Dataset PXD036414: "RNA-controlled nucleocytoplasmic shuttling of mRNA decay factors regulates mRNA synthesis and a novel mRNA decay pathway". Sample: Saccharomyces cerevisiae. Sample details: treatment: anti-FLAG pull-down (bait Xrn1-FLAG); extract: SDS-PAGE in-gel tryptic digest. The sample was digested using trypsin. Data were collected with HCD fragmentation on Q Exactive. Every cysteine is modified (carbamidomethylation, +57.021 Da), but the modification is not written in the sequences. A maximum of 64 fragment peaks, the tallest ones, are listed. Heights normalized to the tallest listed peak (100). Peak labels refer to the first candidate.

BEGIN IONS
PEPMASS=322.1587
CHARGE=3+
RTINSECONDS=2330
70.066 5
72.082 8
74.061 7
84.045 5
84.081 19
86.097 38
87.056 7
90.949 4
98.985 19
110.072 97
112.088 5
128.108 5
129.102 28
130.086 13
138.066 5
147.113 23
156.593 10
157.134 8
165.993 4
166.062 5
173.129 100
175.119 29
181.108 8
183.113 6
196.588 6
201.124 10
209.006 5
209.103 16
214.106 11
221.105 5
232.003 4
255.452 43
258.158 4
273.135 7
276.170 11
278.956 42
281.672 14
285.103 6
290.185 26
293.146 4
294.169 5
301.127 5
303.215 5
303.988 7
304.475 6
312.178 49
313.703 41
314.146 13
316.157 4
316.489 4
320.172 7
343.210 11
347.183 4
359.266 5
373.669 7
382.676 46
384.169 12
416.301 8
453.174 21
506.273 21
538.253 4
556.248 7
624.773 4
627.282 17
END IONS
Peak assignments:
y_1 +R	175.119
y_2 +H	312.178
y_2^2	156.593
y_3^2 +D	214.106
y_4 +E	556.248
y_5 +A	627.282
y_5^2	314.146
y_6^2 +H	382.676
y_6^3	255.452
y_7^3 +I	293.146
b_2 +SI	201.124
y_2-18	294.169
y_6-18^2	373.669
b_2-18	183.113
b_3-18	320.172
a_2	173.129
prec-18^3	316.157
HA-28 internal	181.108
HA internal	209.103
HAED internal	453.174
imm E-18	84.045
imm L/I	86.097
imm H	110.072
imm R-17	112.088
prec-18^3 M+1	316.489
What it could be:
1. SIHAEDHR | 99%
PTMs: none | Monoisotopic mass: 963.4522 Da | Precursor mass error: +2.1 ppm | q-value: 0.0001 | Protein's organism: Saccharomyces cerevisiae | Precursor neutral mass: 963.454 Da | Order taken from the database: none